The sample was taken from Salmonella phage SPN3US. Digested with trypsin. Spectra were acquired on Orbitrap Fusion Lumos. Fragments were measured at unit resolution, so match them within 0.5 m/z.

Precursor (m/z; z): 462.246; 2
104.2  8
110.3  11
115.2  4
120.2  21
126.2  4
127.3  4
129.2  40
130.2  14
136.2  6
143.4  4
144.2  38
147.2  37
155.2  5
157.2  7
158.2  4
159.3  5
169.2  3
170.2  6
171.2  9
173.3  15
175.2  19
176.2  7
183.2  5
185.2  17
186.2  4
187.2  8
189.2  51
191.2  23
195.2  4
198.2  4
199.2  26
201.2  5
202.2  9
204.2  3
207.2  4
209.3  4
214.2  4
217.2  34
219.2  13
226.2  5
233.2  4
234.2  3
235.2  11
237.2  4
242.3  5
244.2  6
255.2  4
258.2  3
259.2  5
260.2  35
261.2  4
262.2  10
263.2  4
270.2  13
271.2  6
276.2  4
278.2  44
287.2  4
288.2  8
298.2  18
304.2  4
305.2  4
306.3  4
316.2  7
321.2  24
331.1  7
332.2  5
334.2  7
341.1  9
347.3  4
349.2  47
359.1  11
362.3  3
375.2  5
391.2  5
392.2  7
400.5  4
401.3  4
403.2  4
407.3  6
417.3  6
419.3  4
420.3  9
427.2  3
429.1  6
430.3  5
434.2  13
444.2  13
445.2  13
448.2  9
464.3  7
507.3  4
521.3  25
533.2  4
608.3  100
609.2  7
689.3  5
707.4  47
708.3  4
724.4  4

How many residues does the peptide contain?
It has 9 residues.

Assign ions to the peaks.
147.2 [y1], 260.2 [y2], 407.3 [y3], 464.3 [y4], 521.3 [y5], 608.3 [y6], 707.4 [y7], 217.2 [b2], 316.2 [b3], 403.2 [b4], 129.2 [y1-H2O], 199.2 [b2-H2O], 298.2 [b3-H2O], 189.2 [a2], 288.2 [a3], 120.2 [imm. F], 609.2 [y6 isotope], 708.3 [y7 isotope]

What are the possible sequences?
DTVSGGFIK, 99%

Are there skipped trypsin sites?
There are none.

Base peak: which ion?
What appears at m/z 608.3 is y6, namely the last 6 residues (SGGFIK), charge 1+.